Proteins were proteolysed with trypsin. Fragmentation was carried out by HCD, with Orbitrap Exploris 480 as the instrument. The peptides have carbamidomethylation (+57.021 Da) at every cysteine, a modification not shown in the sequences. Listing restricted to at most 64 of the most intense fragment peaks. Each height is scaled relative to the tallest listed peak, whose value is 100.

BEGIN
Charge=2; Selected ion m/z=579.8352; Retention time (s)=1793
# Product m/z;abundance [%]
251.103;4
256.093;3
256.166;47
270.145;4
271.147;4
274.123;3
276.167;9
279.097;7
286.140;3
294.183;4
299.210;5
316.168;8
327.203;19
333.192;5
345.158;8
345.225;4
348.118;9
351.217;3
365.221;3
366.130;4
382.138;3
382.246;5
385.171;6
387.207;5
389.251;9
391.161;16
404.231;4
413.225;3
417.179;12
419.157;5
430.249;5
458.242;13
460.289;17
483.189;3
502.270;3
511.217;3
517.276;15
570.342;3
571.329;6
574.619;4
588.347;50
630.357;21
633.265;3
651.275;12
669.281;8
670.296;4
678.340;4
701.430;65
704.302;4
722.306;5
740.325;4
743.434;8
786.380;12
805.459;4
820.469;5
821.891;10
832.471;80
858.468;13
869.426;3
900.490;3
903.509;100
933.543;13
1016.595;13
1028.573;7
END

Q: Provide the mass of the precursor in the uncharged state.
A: 1157.656 Da = 2 × (m/z − 1.00728).

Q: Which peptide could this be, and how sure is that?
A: AAIAMIQALTR
Estimated confidence: 99%

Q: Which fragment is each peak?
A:
m/z 256.166: b3
m/z 276.167: y2
m/z 299.210: a4
m/z 316.168: internal IAM
m/z 327.203: b4
m/z 351.217: y6++
m/z 387.207: internal AIAM
m/z 389.251: y3
m/z 430.249: a5
m/z 458.242: b5
m/z 460.289: y4
m/z 570.342: y5-H2O
m/z 571.329: b6
m/z 588.347: y5
m/z 701.430: y6
m/z 832.471: y7
m/z 903.509: y8
m/z 1016.595: y9
Likely interfering peptide: MGLDILGDAVR/2 at m/z 580.31, with y3 345.225, b4 417.179, y5 517.276, y6 630.357, y8 858.468, y10 1028.573